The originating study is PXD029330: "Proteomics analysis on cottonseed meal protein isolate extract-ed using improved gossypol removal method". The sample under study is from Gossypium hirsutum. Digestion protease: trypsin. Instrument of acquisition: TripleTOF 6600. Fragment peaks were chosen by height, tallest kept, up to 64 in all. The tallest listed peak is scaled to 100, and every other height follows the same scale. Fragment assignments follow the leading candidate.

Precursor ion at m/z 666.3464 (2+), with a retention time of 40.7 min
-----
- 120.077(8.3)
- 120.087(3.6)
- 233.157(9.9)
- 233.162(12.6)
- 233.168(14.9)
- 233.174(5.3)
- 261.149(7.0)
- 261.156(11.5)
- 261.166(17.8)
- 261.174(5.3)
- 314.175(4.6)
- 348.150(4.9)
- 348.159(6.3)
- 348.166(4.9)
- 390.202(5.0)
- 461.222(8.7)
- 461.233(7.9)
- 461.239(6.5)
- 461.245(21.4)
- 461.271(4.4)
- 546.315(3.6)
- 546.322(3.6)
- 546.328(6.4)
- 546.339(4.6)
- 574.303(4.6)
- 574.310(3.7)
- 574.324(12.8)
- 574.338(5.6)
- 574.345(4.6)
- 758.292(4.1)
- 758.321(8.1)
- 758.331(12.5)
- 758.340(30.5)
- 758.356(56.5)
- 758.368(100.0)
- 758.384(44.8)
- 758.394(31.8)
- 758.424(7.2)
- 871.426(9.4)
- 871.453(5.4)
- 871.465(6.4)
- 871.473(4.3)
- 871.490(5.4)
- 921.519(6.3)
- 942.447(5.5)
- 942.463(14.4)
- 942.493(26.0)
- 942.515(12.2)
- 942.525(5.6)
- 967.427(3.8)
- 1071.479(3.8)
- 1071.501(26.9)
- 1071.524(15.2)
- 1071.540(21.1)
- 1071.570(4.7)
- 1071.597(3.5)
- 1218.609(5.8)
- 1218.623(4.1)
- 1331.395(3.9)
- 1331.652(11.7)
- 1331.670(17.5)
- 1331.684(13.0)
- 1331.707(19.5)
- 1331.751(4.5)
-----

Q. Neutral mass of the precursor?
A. In daltons, 1330.678, from (m/z − 1.00728) × 2.

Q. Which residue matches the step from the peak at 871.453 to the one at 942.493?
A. Difference 71.040, in line with alanine (A) (residue mass 71.037).

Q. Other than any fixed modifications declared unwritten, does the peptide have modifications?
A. No, none.

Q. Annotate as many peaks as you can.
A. y(6) at 758.368 | y(7) at 871.453 | y(8) at 942.493 | y(9) at 1071.524 | y(10) at 1218.609 | b(3) at 390.202 | b(4) at 461.239 | b(5) at 574.324 | a(2) at 233.162 | a(5) at 546.328 | precursor at 1331.684

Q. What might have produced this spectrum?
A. {"LFEALPQEEQK": "very high"}

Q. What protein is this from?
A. Oil body-associated protein 2A (LOC107938538, A0A1U8MNN0), residues 105 to 115.

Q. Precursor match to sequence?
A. Referenced to the computed m/z of 666.3457, the error is +1.0 ppm.